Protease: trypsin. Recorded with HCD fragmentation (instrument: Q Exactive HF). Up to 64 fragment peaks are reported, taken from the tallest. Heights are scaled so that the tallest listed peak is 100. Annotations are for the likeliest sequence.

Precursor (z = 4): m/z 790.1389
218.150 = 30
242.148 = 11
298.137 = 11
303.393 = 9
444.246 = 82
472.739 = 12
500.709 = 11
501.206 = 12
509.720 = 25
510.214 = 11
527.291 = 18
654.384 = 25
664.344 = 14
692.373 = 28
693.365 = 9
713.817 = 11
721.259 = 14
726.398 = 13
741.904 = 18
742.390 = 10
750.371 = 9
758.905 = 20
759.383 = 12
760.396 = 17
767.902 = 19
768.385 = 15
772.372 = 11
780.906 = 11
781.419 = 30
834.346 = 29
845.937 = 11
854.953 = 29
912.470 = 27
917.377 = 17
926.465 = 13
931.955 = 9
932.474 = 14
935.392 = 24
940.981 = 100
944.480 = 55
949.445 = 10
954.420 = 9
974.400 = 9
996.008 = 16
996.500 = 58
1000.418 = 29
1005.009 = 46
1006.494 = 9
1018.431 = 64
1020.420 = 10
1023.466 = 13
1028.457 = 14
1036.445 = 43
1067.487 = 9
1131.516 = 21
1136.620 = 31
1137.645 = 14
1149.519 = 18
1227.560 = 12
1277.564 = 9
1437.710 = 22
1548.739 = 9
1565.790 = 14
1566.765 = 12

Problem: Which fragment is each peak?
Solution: y2 (218.15), internal IQ (242.15), internal PEA (298.14), y4 (444.25), b9-18^2+ (509.72), y14^3+ (527.29), y6 (654.38), y12^2+ (692.37), b6 (721.26), y13^2+ (741.90), y27^4+ (768.39), b7 (834.35), y15^2+ (854.95), y16^2+ (912.47), b8-18 (917.38), y17-17^2+ (932.47), b8 (935.39), y17^2+ (940.98), y18-18^2+ (996.01), y18-17^2+ (996.50), y18^2+ (1005.01), b9-18 (1018.43), b9 (1036.45), b10-18 (1131.52), b10 (1149.52)

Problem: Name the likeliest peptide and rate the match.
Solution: SFSM(ox)HDLTTIQGDEPVGQRPYQPLPEAK
Match confidence: 0.99